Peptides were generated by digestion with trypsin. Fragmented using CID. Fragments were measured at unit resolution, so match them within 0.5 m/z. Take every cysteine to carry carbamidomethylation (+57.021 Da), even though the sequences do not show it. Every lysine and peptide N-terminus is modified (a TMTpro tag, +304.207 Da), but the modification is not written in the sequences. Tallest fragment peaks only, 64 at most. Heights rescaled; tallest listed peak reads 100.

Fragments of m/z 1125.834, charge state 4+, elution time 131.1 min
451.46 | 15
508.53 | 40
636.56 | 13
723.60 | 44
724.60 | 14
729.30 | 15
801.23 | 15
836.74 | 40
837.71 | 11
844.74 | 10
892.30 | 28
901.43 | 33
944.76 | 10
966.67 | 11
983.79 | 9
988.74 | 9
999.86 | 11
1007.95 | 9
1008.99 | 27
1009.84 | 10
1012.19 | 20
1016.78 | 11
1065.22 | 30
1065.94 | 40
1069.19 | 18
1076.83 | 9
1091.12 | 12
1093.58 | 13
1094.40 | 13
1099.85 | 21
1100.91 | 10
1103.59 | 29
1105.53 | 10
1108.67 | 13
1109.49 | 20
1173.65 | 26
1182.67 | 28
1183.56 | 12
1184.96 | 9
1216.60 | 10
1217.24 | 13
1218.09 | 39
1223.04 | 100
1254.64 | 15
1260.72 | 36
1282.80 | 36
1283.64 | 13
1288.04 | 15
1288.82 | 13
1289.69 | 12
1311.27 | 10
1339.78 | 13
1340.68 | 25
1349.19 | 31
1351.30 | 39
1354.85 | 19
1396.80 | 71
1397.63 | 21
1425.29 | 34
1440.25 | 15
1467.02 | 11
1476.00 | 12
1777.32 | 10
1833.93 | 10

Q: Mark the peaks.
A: 451.46 is y1 +K | 508.53 is y2 +G | 636.56 is y3 +Q | 723.60 is y4 +S | 836.74 is y5 +L | 729.30 is b7(2+) | 801.23 is b9(2+) +GS | 844.74 is b10(2+) +S | 901.43 is b11(2+) +I | 944.76 is b12(2+) +S | 1008.99 is b13(2+) +Q | 1065.22 is b14(2+) +L | 1108.67 is b15(2+) +S | 1218.09 is b17(2+) +FA | 1339.78 is b19(2+) +ED | 1099.85 is a4 or b15-H2O(2+) | 724.60 is y4 isotope | 837.71 is y5 isotope

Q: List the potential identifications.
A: KFQDLSEGSSISQLSFAEDISADEDDQILSQGK
Match confidence: 0.99

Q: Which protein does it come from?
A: Ribosomal RNA processing protein 1 homolog B (RRP1B, Q14684), residues 330 to 362.

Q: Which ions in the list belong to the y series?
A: y1, y2, y3, y4 and y5.

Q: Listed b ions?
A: b7, b9, b10, b11, b12, b13, b14, b15, b17 and b19.

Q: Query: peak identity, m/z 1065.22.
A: Identity of m/z 1065.22: b14(2+) - the first 14 residues (KFQDLSEGSSISQL), charge 2+.